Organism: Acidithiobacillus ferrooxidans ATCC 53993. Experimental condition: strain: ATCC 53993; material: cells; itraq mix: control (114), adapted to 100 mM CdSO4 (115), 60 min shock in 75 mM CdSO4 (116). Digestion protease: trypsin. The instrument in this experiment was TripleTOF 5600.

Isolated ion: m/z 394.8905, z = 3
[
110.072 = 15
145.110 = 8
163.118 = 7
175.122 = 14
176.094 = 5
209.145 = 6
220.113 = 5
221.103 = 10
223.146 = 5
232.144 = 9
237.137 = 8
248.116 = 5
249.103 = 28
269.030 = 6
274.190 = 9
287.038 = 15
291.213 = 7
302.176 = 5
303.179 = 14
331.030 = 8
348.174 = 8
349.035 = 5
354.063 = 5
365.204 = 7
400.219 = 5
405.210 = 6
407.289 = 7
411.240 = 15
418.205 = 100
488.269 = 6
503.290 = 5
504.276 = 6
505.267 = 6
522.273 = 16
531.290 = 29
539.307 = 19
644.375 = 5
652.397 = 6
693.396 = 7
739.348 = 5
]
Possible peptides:
#1 (+144.10)-SADLIQHVR (0.99)
Mods: an iTRAQ 4-plex tag on the N-terminus
Elemental formula: C48[13C]3H87N16[15N]O15
Calculated monoisotopic mass: 1181.6639 Da
Bonds covered: 8 of 8
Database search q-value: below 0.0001
Neutral mass: 1181.650 Da
Order taken from the database: none
Labelled peaks:
175.122: y1
274.190: y2
411.240: y3
539.307: y4
652.397: y5
232.144: b1
303.179: b2
418.205: b3
531.290: b4
644.375: b5
522.273: y4-NH3
237.137: int(HV)
110.072: H immonium
145.110: cleaved tag